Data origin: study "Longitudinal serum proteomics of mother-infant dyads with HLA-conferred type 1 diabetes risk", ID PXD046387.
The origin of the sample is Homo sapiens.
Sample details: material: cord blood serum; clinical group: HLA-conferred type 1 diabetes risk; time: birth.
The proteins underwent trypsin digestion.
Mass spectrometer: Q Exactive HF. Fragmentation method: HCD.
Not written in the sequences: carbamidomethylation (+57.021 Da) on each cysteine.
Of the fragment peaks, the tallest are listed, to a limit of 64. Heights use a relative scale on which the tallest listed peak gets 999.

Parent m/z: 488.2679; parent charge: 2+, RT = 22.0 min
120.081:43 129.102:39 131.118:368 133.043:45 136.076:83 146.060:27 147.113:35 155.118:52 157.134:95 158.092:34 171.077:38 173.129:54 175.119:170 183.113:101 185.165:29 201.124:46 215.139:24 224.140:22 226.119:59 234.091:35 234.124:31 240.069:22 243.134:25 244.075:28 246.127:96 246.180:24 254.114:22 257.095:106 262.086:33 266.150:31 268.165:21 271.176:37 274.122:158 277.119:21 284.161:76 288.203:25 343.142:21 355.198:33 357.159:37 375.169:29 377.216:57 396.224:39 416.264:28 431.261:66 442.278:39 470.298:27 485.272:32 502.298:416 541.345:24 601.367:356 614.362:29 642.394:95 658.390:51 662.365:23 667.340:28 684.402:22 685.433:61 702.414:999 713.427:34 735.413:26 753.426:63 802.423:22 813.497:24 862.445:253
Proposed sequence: LCSLDVLR
Reliability: 99%
Other contenders: none in contention
Modifications: only the fixed ones
Molecular formula: C41H74N12O13S
Calculated monoisotopic mass: 974.5219 Da
Intensity explained: 49%
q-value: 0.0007
Protein: Ubiquitin-associated protein 1-like (UBAP1L, F5GYI3)
Protein positions: 142-149
Explained peaks:
120.081 43 ?
129.102 39 ?
131.118 368 ?
133.043 45 imm. C(cam)
136.076 83 ?
146.060 27 ?
147.113 35 ?
155.118 52 ?
157.134 95 ?
158.092 34 y1-NH3
171.077 38 ?
173.129 54 int SL-CO
175.119 170 y1
183.113 101 int SL-H2O
185.165 29 ?
201.124 46 int SL
215.139 24 ?
224.140 22 ?
226.119 59 ?
234.091 35 ?
234.124 31 ?
240.069 22 ?
243.134 25 ?
244.075 28 ?
246.127 96 a2
246.180 24 ?
254.114 22 ?
257.095 106 ?
262.086 33 ?
266.150 31 ?
268.165 21 ?
271.176 37 y2-NH3
274.122 158 b2
277.119 21 ?
284.161 76 ?
288.203 25 y2
343.142 21 b3-H2O
355.198 33 ?
357.159 37 ?
375.169 29 ?
377.216 57 ?
396.224 39 ?
416.264 28 ?
431.261 66 ?
442.278 39 ?
470.298 27 ?
485.272 32 y4-NH3
502.298 416 y4
541.345 24 ?
601.367 356 ?
614.362 29 ?
642.394 95 ?
658.390 51 ?
662.365 23 ?
667.340 28 ?
684.402 22 y6-H2O
685.433 61 ?
702.414 999 y6
713.427 34 ?
735.413 26 ?
753.426 63 ?
802.423 22 ?
813.497 24 ?
862.445 253 y7